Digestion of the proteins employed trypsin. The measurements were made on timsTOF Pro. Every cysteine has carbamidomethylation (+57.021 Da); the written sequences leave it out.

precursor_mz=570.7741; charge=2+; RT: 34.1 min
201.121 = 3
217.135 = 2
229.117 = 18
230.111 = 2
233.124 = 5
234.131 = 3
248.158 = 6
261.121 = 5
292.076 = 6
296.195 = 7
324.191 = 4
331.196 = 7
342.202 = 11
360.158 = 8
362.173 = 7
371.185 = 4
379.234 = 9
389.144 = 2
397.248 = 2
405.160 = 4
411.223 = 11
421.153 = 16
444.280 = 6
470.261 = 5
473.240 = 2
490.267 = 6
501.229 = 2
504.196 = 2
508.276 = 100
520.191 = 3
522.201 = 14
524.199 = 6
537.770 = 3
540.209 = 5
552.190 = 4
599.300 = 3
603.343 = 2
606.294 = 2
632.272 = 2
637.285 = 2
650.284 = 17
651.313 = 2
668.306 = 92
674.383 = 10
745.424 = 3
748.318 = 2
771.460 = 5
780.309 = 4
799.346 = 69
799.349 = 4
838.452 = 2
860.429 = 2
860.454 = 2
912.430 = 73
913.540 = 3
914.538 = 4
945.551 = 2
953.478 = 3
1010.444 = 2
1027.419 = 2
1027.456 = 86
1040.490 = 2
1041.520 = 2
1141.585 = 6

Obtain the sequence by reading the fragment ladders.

For precursor m/z 570.7741 and charge 2+: neutral mass 1139.534 Da.

y series (read from the C-terminus; start 19.018, water plus a proton):
y2 248.158: +229.140 = a gap that fits K + T (order open)
y3 411.223: +163.065 = Y
y4 508.276: +97.053 = P
y5 668.306: +160.030 = C(+57.02)
y6 799.349: +131.043 = M
y7 912.430: +113.081 = L/I
y8 1027.456: +115.026 = D
What remains between the final y ion and the whole peptide (MH+)? 113.08 = L/I

For the b series, read from the N-terminus and start from a proton (1.007):
b2 229.117: +228.110 = a gap that fits D + L/I, or E + V, or M + P (order open)
b3 342.202: +113.085 = L/I
b4 473.240: +131.038 = M

That gives LDLMCPY[229.140 Da]; these steps do not settle the rest. Leu and Ile weigh the same, so both are written L.

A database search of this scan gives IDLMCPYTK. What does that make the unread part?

TK accounts for the 229.140 gap (calc. 229.143).
The peptide's calculated mass is 1139.536 Da.

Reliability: 0.99
Matched peaks: y2 = 248.158, y3 = 411.223, y4 = 508.276, y5 = 668.306, y6 = 799.349, y7 = 912.430, y8 = 1027.456, b2 = 229.117, b3 = 342.202, b4 = 473.240, y4-H2O = 490.267, b3-H2O = 324.191, a2 = 201.121, internal PY = 261.121, internal MC = 292.076, internal DLM = 360.158, internal PYT = 362.173, internal LMC = 405.160, internal CPY = 421.153, internal DLMC = 520.191, internal CPYT = 522.201, internal MCPY = 552.190